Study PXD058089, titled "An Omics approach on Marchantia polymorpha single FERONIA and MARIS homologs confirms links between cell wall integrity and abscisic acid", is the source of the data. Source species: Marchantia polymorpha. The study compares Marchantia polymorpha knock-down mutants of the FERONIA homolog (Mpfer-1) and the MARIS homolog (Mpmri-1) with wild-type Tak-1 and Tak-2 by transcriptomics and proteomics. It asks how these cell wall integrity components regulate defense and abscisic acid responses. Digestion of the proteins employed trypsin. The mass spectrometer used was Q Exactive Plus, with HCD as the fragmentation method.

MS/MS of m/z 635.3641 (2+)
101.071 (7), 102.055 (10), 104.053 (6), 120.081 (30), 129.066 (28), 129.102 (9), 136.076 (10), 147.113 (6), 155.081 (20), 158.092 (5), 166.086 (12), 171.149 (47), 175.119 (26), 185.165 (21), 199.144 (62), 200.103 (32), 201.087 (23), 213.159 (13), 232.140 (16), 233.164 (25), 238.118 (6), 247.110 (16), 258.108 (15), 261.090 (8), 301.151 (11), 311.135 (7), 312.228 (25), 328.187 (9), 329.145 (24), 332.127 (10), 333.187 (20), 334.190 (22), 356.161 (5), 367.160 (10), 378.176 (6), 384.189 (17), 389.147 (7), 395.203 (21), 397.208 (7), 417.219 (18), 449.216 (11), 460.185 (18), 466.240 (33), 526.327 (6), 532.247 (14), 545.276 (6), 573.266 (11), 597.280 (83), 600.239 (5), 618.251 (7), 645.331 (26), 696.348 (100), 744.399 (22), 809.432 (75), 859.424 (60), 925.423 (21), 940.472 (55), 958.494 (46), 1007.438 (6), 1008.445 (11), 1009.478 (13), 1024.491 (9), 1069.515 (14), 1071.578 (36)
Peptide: VVIVDVIDQNR
Certainty: almost certain, 99%
PTMs: none
Elemental formula: C55H96N16O18
Precursor mass error: +3.8 ppm
Bond coverage: 8 of 10
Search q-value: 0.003
Species: Marchantia polymorpha
Precursor neutral mass: 1268.714 Da
Specificity: one end was not made by the enzyme
Order not fixed by the main ion series: Q9-N10
Marked peaks:
101.071  Imm-Q
158.092  y1-NH3+
171.149  a2+
175.119  y1+
199.144  b2+
312.228  b3+
328.187  internal-IVD
417.219  y3+
526.327  b5+
532.247  y4+
645.331  y5+
744.399  y6+
859.424  y7+
958.494  y8+
1071.578  y9+